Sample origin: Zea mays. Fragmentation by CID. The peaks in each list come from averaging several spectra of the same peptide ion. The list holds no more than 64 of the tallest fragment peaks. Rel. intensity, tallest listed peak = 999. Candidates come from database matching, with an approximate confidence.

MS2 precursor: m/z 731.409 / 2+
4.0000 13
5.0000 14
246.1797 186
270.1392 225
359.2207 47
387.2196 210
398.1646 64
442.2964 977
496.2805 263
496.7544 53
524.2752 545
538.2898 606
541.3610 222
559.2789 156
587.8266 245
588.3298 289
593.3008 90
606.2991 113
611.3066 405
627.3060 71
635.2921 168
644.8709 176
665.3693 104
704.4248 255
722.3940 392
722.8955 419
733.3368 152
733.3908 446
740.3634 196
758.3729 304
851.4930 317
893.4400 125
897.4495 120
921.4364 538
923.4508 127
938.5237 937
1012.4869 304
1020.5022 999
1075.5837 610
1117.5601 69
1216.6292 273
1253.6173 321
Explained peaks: y2 +VK (246.1797), y4 +PV (442.2964), y5 +V (541.3610), y6 +Y (704.4248), y7 +F (851.4930), y8 +S (938.5237), y9 +H (1075.5837), y9++ (538.2898), y10++ +V (587.8266), b4 (387.2196), b5 +H (524.2752), b6 +S (611.3066), b7 +F (758.3729), b8 +Y (921.4364), b9 +V (1020.5022), b10 +P (1117.5601), b10++ (559.2789), b11 +V (1216.6292), b3-H2O (270.1392), b6-H2O (593.3008), b7-H2O (740.3634), a4 (359.2207), a5 (496.2805), a8 (893.4400), precursor-H2O++ (722.3940), internal-SFY (398.1646), y10++ M+1 (588.3298), precursor-H2O++ M+1 (722.8955)
Interpretation: SSLVHSFYVPVVK [firm]
Theoretical neutral mass: 1460.8028 Da
Share of listed intensity explained: 82%
Bonds covered: 9 of 12
Order not fixed by the main ion series: S1-L3, V12-K13